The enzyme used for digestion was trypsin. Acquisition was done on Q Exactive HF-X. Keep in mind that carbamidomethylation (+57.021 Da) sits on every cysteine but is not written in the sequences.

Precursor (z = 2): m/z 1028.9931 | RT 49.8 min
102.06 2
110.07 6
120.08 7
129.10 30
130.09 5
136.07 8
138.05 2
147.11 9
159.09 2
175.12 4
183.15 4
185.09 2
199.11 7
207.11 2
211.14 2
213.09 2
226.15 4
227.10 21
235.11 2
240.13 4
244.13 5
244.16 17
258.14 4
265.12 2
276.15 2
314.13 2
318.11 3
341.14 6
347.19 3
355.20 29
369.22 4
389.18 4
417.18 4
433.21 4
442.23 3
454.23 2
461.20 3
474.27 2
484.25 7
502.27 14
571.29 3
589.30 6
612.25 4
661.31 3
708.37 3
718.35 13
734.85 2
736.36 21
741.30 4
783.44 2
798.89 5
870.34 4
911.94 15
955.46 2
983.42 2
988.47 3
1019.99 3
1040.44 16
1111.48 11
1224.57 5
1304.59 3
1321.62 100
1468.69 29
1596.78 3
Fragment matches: 1321.62 y11 | 355.20 PEK internal | 1468.69 y12 | 227.10 PE internal | 736.36 b6 | 1040.44 y8 | 911.94 y15^2+ | 502.27 PEKF internal | 718.35 b6-H2O | 1111.48 y9 | 136.07 imm. Y | 120.08 imm. F | 199.11 PE-CO internal | 589.30 b5 | 798.89 y13^2+ | 1224.57 y10 | 612.25 y4 | 258.14 EK internal | 741.30 y5 | 175.12 y1 | 183.15 PL-CO internal | 433.21 a4 | 240.13 EK-H2O internal | 870.34 y6 | 708.37 a6 | 461.20 b4 | 442.23 SPEK internal | 1596.78 y13 | 661.31 y11^2+ | 571.29 b5-H2O | 1019.99 prec-H2O^2+ | 1304.59 y11-NH3 | 211.14 PL internal | 983.42 y7 | 734.85 y12^2+ | 185.09 SP internal | 314.13 SPE internal | 955.46 y16^2+ | 102.06 imm. E | 207.11 a2 | 235.11 b2
Plausible peptides:
- FSPEKFPLAGLEENYCR: very high, 99%
Theoretical neutral mass: 2055.9724 Da | Intensity explained: 75% | Bond coverage: 13 of 16 | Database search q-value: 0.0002 | Observed mass: 2055.972 Da